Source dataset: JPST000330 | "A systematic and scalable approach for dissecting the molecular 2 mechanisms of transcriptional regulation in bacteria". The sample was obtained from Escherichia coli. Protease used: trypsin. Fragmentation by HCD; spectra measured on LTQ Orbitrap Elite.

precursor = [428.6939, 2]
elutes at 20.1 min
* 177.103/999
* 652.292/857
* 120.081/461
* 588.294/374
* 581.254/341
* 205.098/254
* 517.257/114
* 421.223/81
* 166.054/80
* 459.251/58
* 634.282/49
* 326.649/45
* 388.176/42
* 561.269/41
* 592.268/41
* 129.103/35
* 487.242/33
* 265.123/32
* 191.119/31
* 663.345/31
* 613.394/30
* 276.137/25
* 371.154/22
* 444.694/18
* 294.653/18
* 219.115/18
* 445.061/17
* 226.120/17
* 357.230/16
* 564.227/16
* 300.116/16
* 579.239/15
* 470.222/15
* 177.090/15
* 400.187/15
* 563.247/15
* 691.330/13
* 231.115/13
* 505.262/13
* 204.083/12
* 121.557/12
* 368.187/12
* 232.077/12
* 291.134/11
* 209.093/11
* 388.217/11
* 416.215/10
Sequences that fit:
1) GFAC[+57.0215]RVM[+15.9949] - firm
Calculated monoisotopic mass: 855.3731 Da
Precursor mass error: +0.1 ppm
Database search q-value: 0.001
Organism: Escherichia coli
Neutral mass: 855.373 Da
Residues the ladder does not order: none
Fragment assignments: immonium F 120.081 | y1 166.054 | a2 177.103 | internal-FA-CO 191.119 | internal-AC[+57.0215]-CO 204.083 | b2 205.098 | internal-FA 219.115 | internal-AC[+57.0215] 232.077 | y2 265.123 | b3 276.137 | y4 2+ 291.134 | y5-CH4SO 2+ 294.653 | y5 2+ 326.649 | y3-CH4SO 357.230 | y6-CH4SO 2+ 368.187 | internal-AC[+57.0215]R 388.176 | y6 2+ 400.187 | internal-C[+57.0215]RV 416.215 | y3 421.223 | internal-AC[+57.0215]RV 487.242 | y4-CH4SO 517.257 | y4-H2O 563.247 | y4-NH3 564.227 | y4 581.254 | y5-CH4SO 588.294 | b5 592.268 | y5 652.292 | a6 663.345 | b6 691.330